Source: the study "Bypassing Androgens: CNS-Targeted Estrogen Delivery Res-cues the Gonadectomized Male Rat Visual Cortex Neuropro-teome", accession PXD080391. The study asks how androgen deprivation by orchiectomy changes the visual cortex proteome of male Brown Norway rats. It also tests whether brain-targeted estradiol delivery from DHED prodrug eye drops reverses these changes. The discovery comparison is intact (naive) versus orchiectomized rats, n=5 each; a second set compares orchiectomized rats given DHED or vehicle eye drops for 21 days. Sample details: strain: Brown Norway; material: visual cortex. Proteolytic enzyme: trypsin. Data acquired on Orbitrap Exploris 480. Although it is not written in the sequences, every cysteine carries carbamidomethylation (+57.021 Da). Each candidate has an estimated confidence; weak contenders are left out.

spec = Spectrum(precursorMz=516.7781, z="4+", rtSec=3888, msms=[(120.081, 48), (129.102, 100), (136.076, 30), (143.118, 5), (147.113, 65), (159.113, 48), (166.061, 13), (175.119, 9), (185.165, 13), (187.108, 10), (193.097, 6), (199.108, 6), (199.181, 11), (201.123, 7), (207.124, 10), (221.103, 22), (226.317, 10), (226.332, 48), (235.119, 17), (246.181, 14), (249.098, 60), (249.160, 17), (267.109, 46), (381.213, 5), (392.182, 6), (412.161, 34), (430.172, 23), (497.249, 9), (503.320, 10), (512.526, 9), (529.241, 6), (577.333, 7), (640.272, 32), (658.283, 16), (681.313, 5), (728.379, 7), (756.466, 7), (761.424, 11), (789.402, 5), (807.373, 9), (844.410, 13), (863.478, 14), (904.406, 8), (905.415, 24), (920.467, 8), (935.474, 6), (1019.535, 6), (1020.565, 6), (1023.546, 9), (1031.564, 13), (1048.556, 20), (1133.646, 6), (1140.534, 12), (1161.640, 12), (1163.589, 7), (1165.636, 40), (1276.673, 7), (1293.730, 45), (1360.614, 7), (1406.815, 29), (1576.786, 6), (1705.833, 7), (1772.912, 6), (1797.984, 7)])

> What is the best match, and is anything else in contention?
{"EHYIDLKDRPFFSGLVK": "99%"}

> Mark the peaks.
120.08 immonium F | 129.10 y1-H2O | 136.08 immonium Y | 147.11 y1 | 246.18 y2 | 249.10 b2-H2O | 267.11 b2 | 392.18 int YID | 412.16 b3-H2O | 430.17 b3 | 503.32 y5 | 512.53 prec-NH3 4+ | 529.24 int HYID | 640.27 b5-H2O | 658.28 b5 | 761.42 y13 2+ | 844.41 b14-H2O 2+ | 1165.64 y10 | 1293.73 y11 | 1406.82 y12 | 1705.83 b14 | 1797.98 y15

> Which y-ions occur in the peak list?
y1, y2, y5, y10, y11, y12, y13 and y15.

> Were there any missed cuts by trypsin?
Yes, 1: after K7.